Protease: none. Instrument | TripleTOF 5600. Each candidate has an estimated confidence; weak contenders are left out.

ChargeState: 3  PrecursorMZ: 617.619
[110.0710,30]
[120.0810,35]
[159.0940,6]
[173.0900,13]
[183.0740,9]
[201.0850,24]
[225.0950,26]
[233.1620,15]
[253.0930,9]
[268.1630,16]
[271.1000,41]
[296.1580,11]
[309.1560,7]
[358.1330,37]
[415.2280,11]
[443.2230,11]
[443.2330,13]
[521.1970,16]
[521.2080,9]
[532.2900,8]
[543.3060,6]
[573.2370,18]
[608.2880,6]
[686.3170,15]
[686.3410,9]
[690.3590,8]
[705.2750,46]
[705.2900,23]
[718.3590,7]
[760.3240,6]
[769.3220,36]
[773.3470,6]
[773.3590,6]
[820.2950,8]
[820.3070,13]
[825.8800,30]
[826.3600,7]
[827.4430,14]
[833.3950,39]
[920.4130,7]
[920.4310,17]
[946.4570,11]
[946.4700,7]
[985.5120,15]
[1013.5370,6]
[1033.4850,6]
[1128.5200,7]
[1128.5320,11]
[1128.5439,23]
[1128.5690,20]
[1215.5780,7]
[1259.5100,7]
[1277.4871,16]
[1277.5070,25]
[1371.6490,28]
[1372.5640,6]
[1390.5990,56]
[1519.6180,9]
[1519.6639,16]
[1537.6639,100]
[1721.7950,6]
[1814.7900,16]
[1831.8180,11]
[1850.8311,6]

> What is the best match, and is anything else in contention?
#1 EAIFLRDWDSPYSHD, 0.99

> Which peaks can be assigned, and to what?
imm H at 110.0710 | imm F at 120.0810 | imm W at 159.0940 | a2 at 173.0900 | b2-H2O at 183.0740 | b2 at 201.0850 | int SH at 225.0950 | y2-H2O at 253.0930 | y2 at 271.1000 | b3-H2O at 296.1580 | y3 at 358.1330 | b4-H2O at 443.2330 | y4 at 521.1970 | int RDWD at 573.2370 | b10-H2O^2 at 608.2880 | y6 at 705.2900 | y12-H2O^2 at 760.3240 | y7 at 820.3070 | y13^2 at 825.8800 | b7-H2O at 827.4430 | b8-H2O at 1013.5370 | b9-H2O at 1128.5439 | b10-H2O at 1215.5780 | y10-H2O at 1259.5100 | y10 at 1277.5070 | y11 at 1390.5990 | y12-H2O at 1519.6639 | y12 at 1537.6639 | y14 at 1721.7950 | precursor at 1850.8311

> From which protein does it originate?
5'-3' exonuclease PLD3 (PLD3, Q8IV08), residues 461 to 475.

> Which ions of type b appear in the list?
b2.

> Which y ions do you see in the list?
y2, y3, y4, y6, y7, y10, y11, y12, y13 and y14.